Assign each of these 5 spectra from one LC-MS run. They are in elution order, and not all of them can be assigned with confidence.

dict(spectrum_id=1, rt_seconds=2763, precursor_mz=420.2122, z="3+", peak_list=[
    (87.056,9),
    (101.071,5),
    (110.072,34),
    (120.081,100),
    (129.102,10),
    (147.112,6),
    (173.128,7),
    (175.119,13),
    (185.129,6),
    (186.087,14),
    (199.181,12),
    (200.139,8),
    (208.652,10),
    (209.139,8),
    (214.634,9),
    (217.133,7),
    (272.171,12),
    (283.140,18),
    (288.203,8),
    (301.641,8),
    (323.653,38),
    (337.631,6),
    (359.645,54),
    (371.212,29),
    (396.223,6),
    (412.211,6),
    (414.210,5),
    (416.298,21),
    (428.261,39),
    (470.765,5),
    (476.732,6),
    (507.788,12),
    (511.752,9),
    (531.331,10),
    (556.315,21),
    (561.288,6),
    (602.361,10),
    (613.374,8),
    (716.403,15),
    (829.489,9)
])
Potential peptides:
1. HVTINDLPVGR + a calcium ion in place of two protons (+37.947 Da) (site open) (0.90)
Identified fragments:
- imm(N), 87.056
- imm(H), 110.072
- y1, 175.119
- a2, 209.139
- y4++, 214.634
- b4-H2O++, 217.133
- b6++, 359.645
- parent-H2O+++, 414.210
- y4, 428.261
- y9++, 511.752
- y10++, 561.288

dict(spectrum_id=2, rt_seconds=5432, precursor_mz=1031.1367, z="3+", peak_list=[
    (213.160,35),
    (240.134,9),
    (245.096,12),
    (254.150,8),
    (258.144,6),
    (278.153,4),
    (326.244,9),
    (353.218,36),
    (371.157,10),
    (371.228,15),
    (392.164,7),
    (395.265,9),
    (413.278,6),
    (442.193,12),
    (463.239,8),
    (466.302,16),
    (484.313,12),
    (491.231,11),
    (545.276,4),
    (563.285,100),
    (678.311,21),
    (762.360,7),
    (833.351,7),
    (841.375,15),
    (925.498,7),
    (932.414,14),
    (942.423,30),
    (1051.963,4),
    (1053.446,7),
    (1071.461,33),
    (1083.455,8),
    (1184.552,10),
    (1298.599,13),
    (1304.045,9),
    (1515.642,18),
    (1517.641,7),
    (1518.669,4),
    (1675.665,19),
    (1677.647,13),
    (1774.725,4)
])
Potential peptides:
1. VIISAPSADAPM[Oxidation]FVC[Carbamidomethyl]GC[Carbamidomethyl]NLETYDPSTMK at M+1 (0.99)
PTMs: oxidation on M12, carbamidomethylation on C15 and carbamidomethylation on C17 | Chemical formula: C132H208N32O45S4 | Monoisotopic mass: 3089.3854 Da | Intensity explained: 75%
Identified fragments:
- b2, 213.160
- int(PM[Oxidation]), 245.096
- y2, 278.153
- b3, 326.244
- int(PSAD), 371.157
- int(PM[Oxidation]F), 392.164
- b4-H2O, 395.265
- b4, 413.278
- int(PSADA), 442.193
- b5-H2O, 466.302
- b5, 484.313
- int(PM[Oxidation]FV), 491.231
- y5-H2O, 545.276
- y5, 563.285
- y6, 678.311
- y7, 841.375
- b10, 925.498
- y8, 942.423
- y9-H2O, 1053.446
- y9, 1071.461
- y18++, 1083.455
- y10, 1184.552
- y11, 1298.599
- y23++, 1304.045
- y13, 1515.642
- y14, 1675.665

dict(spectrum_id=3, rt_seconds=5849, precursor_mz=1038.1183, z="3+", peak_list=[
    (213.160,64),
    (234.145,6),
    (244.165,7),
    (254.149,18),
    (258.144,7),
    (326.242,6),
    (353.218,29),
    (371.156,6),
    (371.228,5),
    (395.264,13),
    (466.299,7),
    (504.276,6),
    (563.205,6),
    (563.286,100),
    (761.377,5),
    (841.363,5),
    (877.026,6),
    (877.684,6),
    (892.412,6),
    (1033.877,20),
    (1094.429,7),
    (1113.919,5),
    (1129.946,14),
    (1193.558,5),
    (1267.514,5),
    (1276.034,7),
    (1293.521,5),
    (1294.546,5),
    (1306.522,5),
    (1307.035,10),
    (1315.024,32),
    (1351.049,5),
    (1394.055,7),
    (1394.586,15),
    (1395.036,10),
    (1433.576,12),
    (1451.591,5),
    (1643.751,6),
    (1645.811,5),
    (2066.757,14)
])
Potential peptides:
1. VIISAPSADAPMFVC[Carbamidomethyl]GC[Carbamidomethyl]NLETYDPSTMK with a calcium ion in place of two protons (+37.947 Da); the site is not settled (0.40)
Identified fragments:
- b2, 213.160
- b3, 326.242
- int(PSAD), 371.156
- b4-H2O, 395.264
- b5-H2O, 466.299
- y5, 563.286
- y18++, 1094.429
- y19++, 1129.946
- y23++, 1315.024
- y25++, 1394.055

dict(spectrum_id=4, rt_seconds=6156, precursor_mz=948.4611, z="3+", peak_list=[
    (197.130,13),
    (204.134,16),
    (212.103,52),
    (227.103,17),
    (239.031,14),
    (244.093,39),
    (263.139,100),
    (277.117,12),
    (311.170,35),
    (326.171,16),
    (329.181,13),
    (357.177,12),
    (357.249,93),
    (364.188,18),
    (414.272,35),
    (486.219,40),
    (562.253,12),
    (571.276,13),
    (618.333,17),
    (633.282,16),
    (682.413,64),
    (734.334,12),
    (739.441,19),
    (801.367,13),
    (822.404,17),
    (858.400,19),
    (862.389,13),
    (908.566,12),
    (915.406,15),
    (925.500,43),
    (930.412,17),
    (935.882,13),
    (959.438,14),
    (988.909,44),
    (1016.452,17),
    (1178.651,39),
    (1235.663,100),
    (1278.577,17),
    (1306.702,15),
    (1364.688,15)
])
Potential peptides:
1. DEFGLAATAVGDEGGFAPNVAD[Carbamidomethyl]PEVPLK (0.35)
Identified fragments:
- int(EGG), 244.093
- int(PNV), 311.170
- int(PEV), 326.171
- int(TAVG), 329.181
- y3, 357.249
- b5, 562.253
- y11++, 618.333
- b6, 633.282
- y6, 682.413
- b9-H2O, 858.400
- y8, 925.500
- y11, 1235.663
- y12, 1306.702
- y27++, 1364.688

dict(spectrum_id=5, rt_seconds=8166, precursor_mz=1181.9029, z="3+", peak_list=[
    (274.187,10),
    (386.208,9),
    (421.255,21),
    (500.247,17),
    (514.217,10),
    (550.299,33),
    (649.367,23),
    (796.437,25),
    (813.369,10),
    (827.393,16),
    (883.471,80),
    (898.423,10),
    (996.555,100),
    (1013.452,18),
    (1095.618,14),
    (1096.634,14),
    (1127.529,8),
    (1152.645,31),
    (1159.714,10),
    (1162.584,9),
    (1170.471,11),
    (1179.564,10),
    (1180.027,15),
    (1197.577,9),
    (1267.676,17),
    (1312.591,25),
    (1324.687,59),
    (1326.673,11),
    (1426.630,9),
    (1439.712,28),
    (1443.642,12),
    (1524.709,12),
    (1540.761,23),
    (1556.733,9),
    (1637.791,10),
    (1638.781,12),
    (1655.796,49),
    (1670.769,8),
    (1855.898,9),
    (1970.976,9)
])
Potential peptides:
1. SLGQNPTEADLADM[Oxidation]INSIDTDGN[Deamidated]GVISFVEFVR at M+2 (0.90)
PTMs: oxidation on M14 and deamidation on N23 | Chemical formula: C151H237N39O57S | Monoisotopic mass: 3540.6566 Da | Intensity explained: 82% | Taxon: Giardia intestinalis
Identified fragments:
- y2, 274.187
- b4, 386.208
- y3, 421.255
- b5, 500.247
- int(PTEAD), 514.217
- y4, 550.299
- y5, 649.367
- y6, 796.437
- b8, 827.393
- y7, 883.471
- b9, 898.423
- y8, 996.555
- b10, 1013.452
- y9, 1095.618
- y10, 1152.645
- b12-H2O, 1179.564
- b12, 1197.577
- y11, 1267.676
- b13, 1312.591
- y12, 1324.687
- y13, 1439.712
- y14, 1540.761
- y15-H2O, 1637.791
- y15-NH3, 1638.781
- y15, 1655.796
- y17, 1855.898

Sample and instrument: Sample species: Giardia lamblia ATCC 50803. The sample: material: trophozoite cells; medium: TYI-S-33; strain: WB-C6; genotype: parental, metronidazole sensitive. The peptides result from digestion with trypsin. MS instrument: Q Exactive Plus | fragmentation: HCD.